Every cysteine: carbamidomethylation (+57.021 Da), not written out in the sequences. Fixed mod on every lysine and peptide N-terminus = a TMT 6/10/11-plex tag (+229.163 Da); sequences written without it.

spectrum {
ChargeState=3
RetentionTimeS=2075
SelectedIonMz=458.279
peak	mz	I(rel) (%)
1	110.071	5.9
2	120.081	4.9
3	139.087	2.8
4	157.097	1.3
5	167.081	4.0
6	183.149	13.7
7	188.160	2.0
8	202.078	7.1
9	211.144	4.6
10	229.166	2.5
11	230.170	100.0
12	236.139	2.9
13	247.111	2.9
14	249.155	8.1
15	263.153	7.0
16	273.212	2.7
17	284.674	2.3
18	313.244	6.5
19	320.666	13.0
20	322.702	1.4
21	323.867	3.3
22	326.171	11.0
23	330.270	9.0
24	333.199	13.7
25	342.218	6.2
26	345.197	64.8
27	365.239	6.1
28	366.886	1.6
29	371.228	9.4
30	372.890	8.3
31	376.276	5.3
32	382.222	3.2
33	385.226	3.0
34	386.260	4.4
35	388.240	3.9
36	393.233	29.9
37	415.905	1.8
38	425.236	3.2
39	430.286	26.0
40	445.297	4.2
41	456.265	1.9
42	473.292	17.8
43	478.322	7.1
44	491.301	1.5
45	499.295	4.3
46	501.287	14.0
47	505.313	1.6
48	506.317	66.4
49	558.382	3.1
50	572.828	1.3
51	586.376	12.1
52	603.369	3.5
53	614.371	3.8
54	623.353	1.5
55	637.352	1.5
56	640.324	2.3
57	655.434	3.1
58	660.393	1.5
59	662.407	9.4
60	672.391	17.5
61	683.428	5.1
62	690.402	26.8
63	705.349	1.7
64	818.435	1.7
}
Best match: YLPSPLD(-h2o)K [0.90]
Mods: dehydration on D7
Monoisotopic mass: 1371.8168 Da
Matched intensity: 50%
Bond coverage: 7 of 7
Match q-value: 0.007
Observed mass: 1371.815 Da
Residues whose order the peaks leave open: none
Assignments:
376.28 y1
473.29 y2
586.38 y3
683.43 y4
342.22 y4++
393.23 b1
506.32 b2
603.37 b3
690.40 b4
456.27 y2-NH3
672.39 b4-H2O
365.24 a1
478.32 a2
662.41 a4
230.17 intact tag

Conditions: The sample material stems from Chryseobacterium sp. P567. The sample: strain: WX1; material: cells; time: 24 h; medium: doxycycline degradation medium. Protein digestion was performed with trypsin. The instrument in this experiment was Orbitrap Exploris 480; ions were fragmented by HCD.